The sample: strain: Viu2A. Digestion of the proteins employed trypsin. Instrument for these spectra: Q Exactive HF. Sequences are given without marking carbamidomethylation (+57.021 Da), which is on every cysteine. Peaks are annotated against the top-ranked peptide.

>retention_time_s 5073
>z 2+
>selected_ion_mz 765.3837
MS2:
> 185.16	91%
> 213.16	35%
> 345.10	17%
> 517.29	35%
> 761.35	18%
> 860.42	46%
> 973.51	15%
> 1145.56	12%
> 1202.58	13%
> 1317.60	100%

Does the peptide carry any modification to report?
None to report.

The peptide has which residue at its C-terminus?
R, that is, arginine.

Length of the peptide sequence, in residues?
Its length is 14 residues.

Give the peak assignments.
y4 (517.29) | y6 (761.35) | y7 (860.42) | y8 (973.51) | y10 (1145.56) | y11 (1202.58) | y12 (1317.60) | b2 (213.16) | a2 (185.16) | internal-DGGD (345.10)

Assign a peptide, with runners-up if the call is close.
IVDGGDIVEDGWVR - confident

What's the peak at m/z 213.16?
The ion at m/z 213.16 is b2, corresponding to the first 2 residues (IV), charge 1+.

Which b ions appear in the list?
b2.

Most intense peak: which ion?
m/z 1317.60 is assigned as y12, that is, the last 12 residues (DGGDIVEDGWVR), charge 1+.

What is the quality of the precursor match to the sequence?
Referenced to the computed m/z of 765.3834, the error is +0.4 ppm.